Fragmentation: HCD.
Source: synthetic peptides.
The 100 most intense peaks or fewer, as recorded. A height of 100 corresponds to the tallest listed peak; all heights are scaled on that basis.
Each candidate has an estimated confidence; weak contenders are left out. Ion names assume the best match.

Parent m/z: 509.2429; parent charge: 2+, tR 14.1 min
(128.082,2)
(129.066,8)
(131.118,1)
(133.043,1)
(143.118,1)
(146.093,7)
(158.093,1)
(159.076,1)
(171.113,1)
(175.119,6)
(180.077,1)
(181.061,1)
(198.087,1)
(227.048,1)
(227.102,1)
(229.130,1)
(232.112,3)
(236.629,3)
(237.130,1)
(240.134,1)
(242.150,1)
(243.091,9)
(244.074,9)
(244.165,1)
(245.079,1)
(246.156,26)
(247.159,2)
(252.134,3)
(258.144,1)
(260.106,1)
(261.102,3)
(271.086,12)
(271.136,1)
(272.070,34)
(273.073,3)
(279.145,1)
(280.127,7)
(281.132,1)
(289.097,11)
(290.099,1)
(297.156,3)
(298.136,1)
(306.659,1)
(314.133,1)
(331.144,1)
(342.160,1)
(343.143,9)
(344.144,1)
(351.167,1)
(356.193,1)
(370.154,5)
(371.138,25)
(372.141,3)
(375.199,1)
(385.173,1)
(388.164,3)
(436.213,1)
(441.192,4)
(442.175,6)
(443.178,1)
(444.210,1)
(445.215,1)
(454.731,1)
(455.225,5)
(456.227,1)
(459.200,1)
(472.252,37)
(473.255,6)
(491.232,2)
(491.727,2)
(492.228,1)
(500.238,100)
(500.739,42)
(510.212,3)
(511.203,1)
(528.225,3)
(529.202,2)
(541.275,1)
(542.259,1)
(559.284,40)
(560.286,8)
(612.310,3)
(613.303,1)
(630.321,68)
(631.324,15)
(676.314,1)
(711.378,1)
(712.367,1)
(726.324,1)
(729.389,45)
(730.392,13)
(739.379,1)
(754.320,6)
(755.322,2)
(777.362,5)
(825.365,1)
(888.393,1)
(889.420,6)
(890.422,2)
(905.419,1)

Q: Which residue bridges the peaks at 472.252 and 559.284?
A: The residue matching the gap of 87.032 is serine (S), residue mass 87.032.

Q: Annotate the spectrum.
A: 133.043 [imm(C(cam))] | 143.118 [int(VA-CO)] | 158.093 [y1-NH3] | 159.076 [int(AS)] | 171.113 [int(VA)] | 175.119 [y1] | 227.102 [int(PE)] | 229.130 [y2-NH3] | 232.112 [int(C[Carbamidomethyl]V-CO)] | 236.629 [y4^2] | 237.130 [y4^2+i] | 240.134 [int(VAS-H2O)] | 246.156 [y2] | 247.159 [y2+i] | 258.144 [int(VAS)] | 260.106 [int(C[Carbamidomethyl]V)] | 261.102 [a2] | 271.086 [b2-H2O] | 272.070 [b2-NH3] | 273.073 [b2-NH3+i] | 289.097 [b2] | 290.099 [b2+i] | 306.659 [y6-H2O^2] | 314.133 [int(SPE)] | 331.144 [int(C[Carbamidomethyl]VA)] | 356.193 [y7-H2O^2] | 370.154 [b3-H2O] | 371.138 [b3-NH3] | 372.141 [b3-NH3+i] | 375.199 [y3] | 385.173 [int(ASPE)] | 388.164 [b3] | 436.213 [y8-H2O^2] | 441.192 [b4-H2O] | 442.175 [b4-NH3] | 443.178 [b4-NH3+i] | 455.225 [y4-NH3] | 456.227 [y4-NH3+i] | 459.200 [b4] | 472.252 [y4] | 473.255 [y4+i] | 500.238 [precursor-H2O^2] | 500.739 [precursor-H2O^2+i] | 528.225 [b5-H2O] | 529.202 [b5-NH3] | 541.275 [y5-H2O] | 542.259 [y5-NH3] | 559.284 [y5] | 560.286 [y5+i] | 612.310 [y6-H2O] | 630.321 [y6] | 631.324 [y6+i] | 711.378 [y7-H2O] | 712.367 [y7-NH3] | 729.389 [y7] | 730.392 [y7+i] | 754.320 [b7-H2O] | 755.322 [b7-H2O+i] | 889.420 [y8] | 890.422 [y8+i]

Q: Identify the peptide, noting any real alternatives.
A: QC[Carbamidomethyl]VASPEAR (confident)

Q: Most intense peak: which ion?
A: m/z 500.238 is precursor-H2O^2: the whole peptide after loss of water.

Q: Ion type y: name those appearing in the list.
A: y1, y2, y3, y4, y5, y6, y7 and y8.

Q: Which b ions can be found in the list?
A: b2, b3 and b4.

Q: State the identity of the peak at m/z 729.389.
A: The peak at m/z 729.389 is the ion y7, which here means the last 7 residues (VASPEAR), charge 1+.